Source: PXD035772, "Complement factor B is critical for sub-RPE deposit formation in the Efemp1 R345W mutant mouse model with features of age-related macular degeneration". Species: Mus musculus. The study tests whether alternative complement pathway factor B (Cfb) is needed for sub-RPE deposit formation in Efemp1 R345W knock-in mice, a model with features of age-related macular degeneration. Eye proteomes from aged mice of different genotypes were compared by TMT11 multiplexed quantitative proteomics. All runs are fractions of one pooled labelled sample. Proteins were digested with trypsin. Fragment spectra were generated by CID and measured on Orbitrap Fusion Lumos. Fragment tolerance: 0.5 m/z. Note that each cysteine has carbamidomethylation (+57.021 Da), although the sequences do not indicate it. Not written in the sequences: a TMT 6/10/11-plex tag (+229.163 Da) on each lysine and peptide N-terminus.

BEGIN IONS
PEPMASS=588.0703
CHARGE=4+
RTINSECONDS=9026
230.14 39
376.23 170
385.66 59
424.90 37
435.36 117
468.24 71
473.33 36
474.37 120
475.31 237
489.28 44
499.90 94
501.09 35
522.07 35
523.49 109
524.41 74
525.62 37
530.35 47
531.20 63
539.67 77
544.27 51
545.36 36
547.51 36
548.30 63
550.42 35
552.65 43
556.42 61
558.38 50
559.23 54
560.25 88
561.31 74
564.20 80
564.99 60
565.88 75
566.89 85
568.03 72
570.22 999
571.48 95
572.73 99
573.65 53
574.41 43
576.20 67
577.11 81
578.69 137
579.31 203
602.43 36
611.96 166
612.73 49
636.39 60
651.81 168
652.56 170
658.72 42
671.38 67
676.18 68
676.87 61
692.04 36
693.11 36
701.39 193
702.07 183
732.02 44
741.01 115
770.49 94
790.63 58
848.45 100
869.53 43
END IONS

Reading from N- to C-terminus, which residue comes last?
K, lysine.

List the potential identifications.
1. SQLIVVEEGSEPSELM[Oxidation]K (99%)

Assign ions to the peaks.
{"376.23": "y1", "475.31": "y6 2+", "523.49": "y2", "530.35": "a3", "558.38": "b3", "564.20": "b8 2+", "611.96": "y9 2+", "671.38": "b4", "741.01": "y11 2+", "770.49": "b5", "848.45": "b14-H2O 2+", "869.53": "b6"}

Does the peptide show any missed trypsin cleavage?
It has none.

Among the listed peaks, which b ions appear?
b3, b4, b5, b6 and b8.

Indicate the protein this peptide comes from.
Scinderin (Scin, Q60604), residues 206 to 222.